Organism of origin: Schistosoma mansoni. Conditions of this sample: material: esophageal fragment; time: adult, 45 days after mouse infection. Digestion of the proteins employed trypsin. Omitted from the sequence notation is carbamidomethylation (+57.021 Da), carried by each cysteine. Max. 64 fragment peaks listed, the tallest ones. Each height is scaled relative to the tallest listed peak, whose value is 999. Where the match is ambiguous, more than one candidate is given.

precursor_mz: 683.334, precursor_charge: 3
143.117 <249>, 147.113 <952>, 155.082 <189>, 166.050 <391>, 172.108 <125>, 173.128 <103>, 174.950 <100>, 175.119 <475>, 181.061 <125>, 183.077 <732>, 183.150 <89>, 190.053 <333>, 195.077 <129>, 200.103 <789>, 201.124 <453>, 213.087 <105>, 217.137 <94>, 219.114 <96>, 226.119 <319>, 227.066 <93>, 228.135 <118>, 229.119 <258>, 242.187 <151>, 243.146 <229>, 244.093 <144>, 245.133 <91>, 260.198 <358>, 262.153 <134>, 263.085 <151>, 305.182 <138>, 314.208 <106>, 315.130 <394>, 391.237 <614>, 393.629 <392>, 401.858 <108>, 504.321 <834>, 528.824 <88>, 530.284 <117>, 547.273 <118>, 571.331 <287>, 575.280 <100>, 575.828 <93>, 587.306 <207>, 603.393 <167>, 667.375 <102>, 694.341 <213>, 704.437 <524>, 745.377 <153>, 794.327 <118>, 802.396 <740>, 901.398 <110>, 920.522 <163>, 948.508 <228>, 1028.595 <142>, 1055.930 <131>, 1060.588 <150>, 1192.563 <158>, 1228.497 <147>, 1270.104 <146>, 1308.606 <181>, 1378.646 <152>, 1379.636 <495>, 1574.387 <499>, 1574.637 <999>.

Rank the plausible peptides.
#1 AQDLNKADDEDETVLMIK 99%

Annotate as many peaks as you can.
147.113 [y1] | 504.321 [y4] | 200.103 [b2] | 183.077 [b2-NH3] | 391.237 [y3] | 704.437 [y6] | 315.130 [b3] | 260.198 [y2] | 948.508 [y8] | 603.393 [y5] | 1378.646 [y12] | 242.187 [y2-H2O] | 172.108 [a2] | 314.208 [internal TVL]